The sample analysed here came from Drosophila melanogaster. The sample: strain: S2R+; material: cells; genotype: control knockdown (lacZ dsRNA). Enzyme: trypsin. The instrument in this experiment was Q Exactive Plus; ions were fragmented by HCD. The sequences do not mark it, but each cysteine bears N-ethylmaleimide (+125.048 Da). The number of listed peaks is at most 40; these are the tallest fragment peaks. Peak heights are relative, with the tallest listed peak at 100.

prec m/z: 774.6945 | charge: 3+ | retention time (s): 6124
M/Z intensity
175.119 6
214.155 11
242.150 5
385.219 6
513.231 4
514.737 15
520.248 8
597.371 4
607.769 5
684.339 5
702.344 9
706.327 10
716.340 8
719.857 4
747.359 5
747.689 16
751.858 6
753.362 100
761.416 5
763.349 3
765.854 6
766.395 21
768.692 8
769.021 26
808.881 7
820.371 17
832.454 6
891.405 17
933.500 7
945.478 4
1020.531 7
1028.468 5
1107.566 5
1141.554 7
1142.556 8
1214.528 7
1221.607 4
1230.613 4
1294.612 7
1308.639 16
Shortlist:
  RIDVINM(ox)SYGEHANWSNSGR (high)
Elemental formula: C97H148N32O33S; Precursor error: +0.4 ppm; Intensity explained: 64%; Backbone bonds with an ion: 10 of 19; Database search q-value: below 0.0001; From protein: Tripeptidyl-peptidase 2 (TppII, Q9V6K1); Precursor neutral mass: 2321.062 Da
Fragment annotation: {"y1": 175.119, "y5": 520.248, "y6": 706.327, "y7": 820.371, "y8": 891.405, "y9": 1028.468, "y9^2": 514.737, "y11": 1214.528, "y11^2": 607.769, "b3": 385.219, "b5": 597.371, "b8": 945.478, "b11": 1294.612, "b12^2": 716.340, "b13^2": 751.858, "b14^2": 808.881, "b11-CH4SO": 1230.613, "p-CH4SO^3": 753.362, "p-H2O^3": 768.692, "p-NH3^3": 769.021}